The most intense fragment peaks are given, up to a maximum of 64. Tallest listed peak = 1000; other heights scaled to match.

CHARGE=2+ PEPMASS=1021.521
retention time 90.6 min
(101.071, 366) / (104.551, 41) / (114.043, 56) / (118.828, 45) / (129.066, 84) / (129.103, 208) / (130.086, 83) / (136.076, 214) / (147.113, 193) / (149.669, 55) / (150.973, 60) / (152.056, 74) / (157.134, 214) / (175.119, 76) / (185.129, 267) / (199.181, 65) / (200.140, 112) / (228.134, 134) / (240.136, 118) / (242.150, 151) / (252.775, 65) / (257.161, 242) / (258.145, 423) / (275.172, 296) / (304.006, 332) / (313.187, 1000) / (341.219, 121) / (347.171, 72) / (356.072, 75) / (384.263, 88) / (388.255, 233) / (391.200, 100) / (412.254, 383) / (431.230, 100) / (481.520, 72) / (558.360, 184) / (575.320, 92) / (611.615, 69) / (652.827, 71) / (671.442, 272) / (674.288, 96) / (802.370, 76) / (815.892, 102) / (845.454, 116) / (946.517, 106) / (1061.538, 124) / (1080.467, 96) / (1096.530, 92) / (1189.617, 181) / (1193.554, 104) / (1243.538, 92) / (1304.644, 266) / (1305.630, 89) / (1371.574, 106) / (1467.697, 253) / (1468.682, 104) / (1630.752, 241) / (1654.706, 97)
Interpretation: ALQVYYDKDC(+57.02)DLGLIQK 0.99
Modified residues: carbamidomethylation on C10
Calculated monoisotopic mass: 2041.0190 Da
Share of listed intensity explained: 75%
Backbone bonds with an ion: 13 of 16
Protein: Ketol-acid reductoisomerase (NADP(+)) (ilvC, A0AAI8MPY0)
Position in protein: 2-18
Neutral mass: 2041.027 Da
Residues the ladder does not order: A1-L2, C10-D11, G13-L14
Fragment matches:
  147.113 y1
  275.172 y2
  388.255 y3
  558.360 y5
  671.442 y6
  946.517 y8
  1061.538 y9
  1189.617 y10
  1304.644 y11
  652.827 y11^2
  1467.697 y12
  1630.752 y13
  815.892 y13^2
  185.129 b2
  313.187 b3
  412.254 b4
  575.320 b5
  1096.530 b9
  1371.574 b11
  129.103 y1-H2O
  130.086 y1-NH3
  257.161 y2-H2O
  258.145 y2-NH3
  157.134 a2
  384.263 a4
  200.140 QV-CO internal
  228.134 QV internal
  242.150 LQ internal
  341.219 LQV internal
  391.200 QVY internal
  101.071 imm(Q)
  136.076 imm(Y)

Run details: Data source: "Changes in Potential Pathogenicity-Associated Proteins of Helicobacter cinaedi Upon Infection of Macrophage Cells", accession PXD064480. organism=Helicobacter cinaedi CCUG 18818 = ATCC BAA-847. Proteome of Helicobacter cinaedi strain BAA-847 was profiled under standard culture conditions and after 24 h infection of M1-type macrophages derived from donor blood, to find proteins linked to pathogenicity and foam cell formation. Sample conditions: strain: ATCC BAA-847. Peptides were produced with trypsin as the protease. The measurements were made on Q Exactive HF.